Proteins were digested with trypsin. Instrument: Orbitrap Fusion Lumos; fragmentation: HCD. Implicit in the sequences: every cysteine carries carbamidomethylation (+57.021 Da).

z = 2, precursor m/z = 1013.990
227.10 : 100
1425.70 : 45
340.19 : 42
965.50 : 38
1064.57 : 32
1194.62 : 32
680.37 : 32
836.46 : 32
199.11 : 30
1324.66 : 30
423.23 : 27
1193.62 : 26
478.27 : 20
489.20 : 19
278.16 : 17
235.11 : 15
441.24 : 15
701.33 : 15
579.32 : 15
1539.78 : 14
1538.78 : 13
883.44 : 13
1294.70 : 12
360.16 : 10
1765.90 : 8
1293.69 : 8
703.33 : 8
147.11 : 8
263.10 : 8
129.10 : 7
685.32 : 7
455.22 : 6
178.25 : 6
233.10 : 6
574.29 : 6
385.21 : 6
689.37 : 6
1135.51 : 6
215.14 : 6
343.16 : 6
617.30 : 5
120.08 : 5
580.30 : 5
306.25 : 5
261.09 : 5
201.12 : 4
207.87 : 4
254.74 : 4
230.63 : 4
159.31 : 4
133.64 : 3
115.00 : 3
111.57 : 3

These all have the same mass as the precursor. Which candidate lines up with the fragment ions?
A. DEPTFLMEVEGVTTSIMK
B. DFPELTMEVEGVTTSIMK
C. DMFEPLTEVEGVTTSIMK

Candidate B: DFPELTMEVEGVTTSIMK. Counting the matched b and y ions gives 11 for A, 16 for B and 9 for C.

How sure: 99%
Fragment ions: 147.11 [y_1+] | 278.16 [y_2+] | 478.27 [y_4+] | 579.32 [y_5+] | 680.37 [y_6+] | 836.46 [y_8+] | 965.50 [y_9+] | 1064.57 [y_10+] | 1193.62 [y_11+] | 1324.66 [y_12+] | 1425.70 [y_13+] | 1538.78 [y_14+] | 263.10 [b_2+] | 360.16 [b_3+] | 489.20 [b_4+] | 703.33 [b_6+] | 129.10 [y_1-H2O+] | 685.32 [b_6-H2O+] | 235.11 [a_2+] | 199.11 [int. PE-CO] | 201.12 [int. VT] | 215.14 [int. LT] | 227.10 [int. PE] | 233.10 [int. TM] | 261.09 [int. ME] | 340.19 [int. PEL] | 385.21 [int. VEGV] | 441.24 [int. PELT] | 701.33 [int. PELTME] | 120.08 [immonium F] | 1194.62 [y_11+ M+1] | 1539.78 [y_14+ M+1]